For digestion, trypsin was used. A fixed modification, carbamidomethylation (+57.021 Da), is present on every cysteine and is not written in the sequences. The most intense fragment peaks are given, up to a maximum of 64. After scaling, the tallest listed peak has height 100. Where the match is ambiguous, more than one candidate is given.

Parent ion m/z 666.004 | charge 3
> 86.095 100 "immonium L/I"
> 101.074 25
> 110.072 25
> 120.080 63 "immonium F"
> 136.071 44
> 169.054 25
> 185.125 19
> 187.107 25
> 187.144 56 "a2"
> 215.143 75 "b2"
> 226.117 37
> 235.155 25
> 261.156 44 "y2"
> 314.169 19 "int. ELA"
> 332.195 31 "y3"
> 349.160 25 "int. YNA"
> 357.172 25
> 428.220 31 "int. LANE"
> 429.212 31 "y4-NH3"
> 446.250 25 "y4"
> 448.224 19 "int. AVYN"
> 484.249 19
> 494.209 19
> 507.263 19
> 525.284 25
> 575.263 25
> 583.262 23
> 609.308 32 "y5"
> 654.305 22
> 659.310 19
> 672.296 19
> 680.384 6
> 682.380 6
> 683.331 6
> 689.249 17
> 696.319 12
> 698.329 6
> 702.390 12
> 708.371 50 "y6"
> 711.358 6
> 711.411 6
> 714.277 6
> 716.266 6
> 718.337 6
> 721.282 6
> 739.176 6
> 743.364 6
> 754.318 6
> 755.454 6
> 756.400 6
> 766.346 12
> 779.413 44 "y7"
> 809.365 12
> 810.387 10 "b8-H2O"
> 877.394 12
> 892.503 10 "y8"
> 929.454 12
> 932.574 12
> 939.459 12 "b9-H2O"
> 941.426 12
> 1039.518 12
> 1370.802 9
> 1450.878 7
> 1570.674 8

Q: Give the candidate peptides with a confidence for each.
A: TLANELADEFLAVYNANK
Assignment confidence: 0.99

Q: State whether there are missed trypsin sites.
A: None.

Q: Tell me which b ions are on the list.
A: b2.

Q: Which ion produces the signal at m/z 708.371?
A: m/z 708.371 is y6: the last 6 residues (VYNANK), charge 1+.

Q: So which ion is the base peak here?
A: Peak at m/z 86.095, assigned immonium L/I: the immonium ion of leucine or isoleucine.